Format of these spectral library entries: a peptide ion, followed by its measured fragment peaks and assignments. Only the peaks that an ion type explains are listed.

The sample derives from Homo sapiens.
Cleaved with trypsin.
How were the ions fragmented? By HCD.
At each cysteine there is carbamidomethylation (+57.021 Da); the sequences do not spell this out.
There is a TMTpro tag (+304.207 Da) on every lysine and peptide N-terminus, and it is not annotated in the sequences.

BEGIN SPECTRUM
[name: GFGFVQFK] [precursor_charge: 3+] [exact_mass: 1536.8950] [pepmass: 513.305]
# MZ	RelativeIntensity	Annotation
812.463	7.5	b5
784.470	3.7	a5
726.444	7.7	y3
713.394	56.4	b4
709.421	11.2	y3-NH3
685.399	35.1	a4
598.389	33.3	y2
566.326	63.9	b3
538.331	2.4	a3
509.305	9.0	b2
481.310	3.9	a2
451.321	43.6	y1
362.237	6.4	b1
305.215	7.7	cleaved tag
299.698	2.8	y2(2+)
228.134	5.0	internal-VQ
120.081	100.0	imm(F)
END SPECTRUM
Posterior probability: 99%

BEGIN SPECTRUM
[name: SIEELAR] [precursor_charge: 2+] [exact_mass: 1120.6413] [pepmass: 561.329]
# MZ	RelativeIntensity	Annotation
876.500	20.8	b5
763.416	75.9	b4
735.422	11.7	a4
730.407	8.2	y6
634.373	37.3	b3
505.331	17.0	b2
488.281	31.7	y4
392.248	12.2	b1
372.175	9.2	internal-IEE
359.240	35.5	y3
342.213	7.1	y3-NH3
246.156	9.2	y2
229.129	16.5	y2-NH3
175.119	100.0	y1
158.092	20.2	y1-NH3
112.087	10.8	imm(R-NH3)
END SPECTRUM
Posterior probability: 99%

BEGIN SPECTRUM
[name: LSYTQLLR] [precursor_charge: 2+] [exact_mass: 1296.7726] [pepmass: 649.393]
# MZ	RelativeIntensity	Annotation
1010.585	16.2	b6
993.569	12.7	b6-NH3
897.500	43.4	b5
880.487	38.3	y7
879.492	10.0	b5-H2O
793.454	13.1	y6
769.442	26.5	b4
751.431	12.8	b4-H2O
668.395	31.6	b3
640.393	8.8	precursor-H2O(2+)
630.392	11.0	y5
529.344	9.2	y4
505.332	22.1	b2
418.299	24.8	b1
390.306	10.4	a1
384.260	9.1	y3-NH3
343.197	8.6	internal-TQL
305.215	9.9	cleaved tag
288.203	12.1	y2
271.176	18.0	y2-NH3
175.119	100.0	y1
158.092	16.5	y1-NH3
136.075	10.8	imm(Y)
112.087	8.5	imm(R-NH3)
END SPECTRUM
Posterior probability: 99%

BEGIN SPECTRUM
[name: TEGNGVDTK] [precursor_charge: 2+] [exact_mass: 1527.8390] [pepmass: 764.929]
# MZ	RelativeIntensity	Annotation
1078.540	25.6	b8
994.549	32.9	y7
977.484	100.0	b7
862.455	40.5	b6
823.484	20.0	y5
755.927	19.6	precursor-H2O(2+)
706.369	41.4	b4
667.395	53.5	y3
592.326	22.9	b3
552.366	94.4	y2
535.305	23.4	b2
451.321	45.8	y1
406.263	29.4	b1
END SPECTRUM
Posterior probability: 99%